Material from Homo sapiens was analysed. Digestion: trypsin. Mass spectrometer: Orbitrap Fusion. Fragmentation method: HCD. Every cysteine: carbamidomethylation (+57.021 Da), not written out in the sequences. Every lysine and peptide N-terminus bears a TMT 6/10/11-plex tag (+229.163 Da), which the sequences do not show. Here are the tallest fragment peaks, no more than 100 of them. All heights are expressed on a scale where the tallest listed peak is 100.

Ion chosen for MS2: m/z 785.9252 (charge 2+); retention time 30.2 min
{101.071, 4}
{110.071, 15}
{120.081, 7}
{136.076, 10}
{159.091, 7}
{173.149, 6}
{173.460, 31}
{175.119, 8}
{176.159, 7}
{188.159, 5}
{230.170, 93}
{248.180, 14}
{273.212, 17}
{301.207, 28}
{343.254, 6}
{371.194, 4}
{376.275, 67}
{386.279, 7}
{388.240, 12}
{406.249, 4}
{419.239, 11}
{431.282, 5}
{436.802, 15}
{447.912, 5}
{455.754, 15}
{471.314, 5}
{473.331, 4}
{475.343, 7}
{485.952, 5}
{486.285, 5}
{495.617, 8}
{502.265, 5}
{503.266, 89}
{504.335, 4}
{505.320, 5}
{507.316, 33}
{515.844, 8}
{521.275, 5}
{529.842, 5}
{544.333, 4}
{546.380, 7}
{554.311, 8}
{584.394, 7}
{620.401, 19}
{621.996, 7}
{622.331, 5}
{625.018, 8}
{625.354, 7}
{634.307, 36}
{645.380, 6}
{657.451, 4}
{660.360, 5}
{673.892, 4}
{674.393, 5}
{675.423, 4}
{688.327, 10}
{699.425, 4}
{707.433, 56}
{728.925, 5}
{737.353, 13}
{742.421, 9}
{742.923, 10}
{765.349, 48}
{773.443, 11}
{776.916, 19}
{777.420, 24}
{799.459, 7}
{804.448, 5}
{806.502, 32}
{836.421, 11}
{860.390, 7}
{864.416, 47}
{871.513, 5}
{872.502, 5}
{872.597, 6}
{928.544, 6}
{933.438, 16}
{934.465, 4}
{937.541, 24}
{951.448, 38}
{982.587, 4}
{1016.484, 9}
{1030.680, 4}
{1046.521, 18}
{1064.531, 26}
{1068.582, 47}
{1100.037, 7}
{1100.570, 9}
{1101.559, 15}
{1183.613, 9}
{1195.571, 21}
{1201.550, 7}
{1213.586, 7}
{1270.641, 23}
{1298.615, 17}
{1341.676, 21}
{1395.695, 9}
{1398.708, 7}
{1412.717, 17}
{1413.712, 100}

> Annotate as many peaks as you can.
intact tag = 230.170, a1 = 273.212, b1 = 301.207, y1 = 376.275, b2 = 388.240, b3 = 503.266, y2 = 507.316, y3 = 620.401, b4 = 634.307, y4 = 707.433, a5 = 737.353, b5 = 765.349, p-18^2+ = 776.916, p-18^2+ 13C = 777.420, y5 = 806.502, a6 = 836.421, b6 = 864.416, b7-18 = 933.438, y6 = 937.541, b7 = 951.448, b8-18 = 1046.521, b8 = 1064.531, y7 = 1068.582, y8 = 1183.613, b9 = 1195.571, y9 = 1270.641

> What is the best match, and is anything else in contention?
ASDMMVSLMK
Match confidence: 99%

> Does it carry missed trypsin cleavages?
It has none.

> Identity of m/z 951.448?
m/z 951.448 = b7; the first 7 residues (ASDMMVS), charge 1+.

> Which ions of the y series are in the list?
y1, y2, y3, y4, y5, y6, y7, y8 and y9.

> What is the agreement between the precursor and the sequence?
We calculate m/z 785.9240, so the error is +1.5 ppm.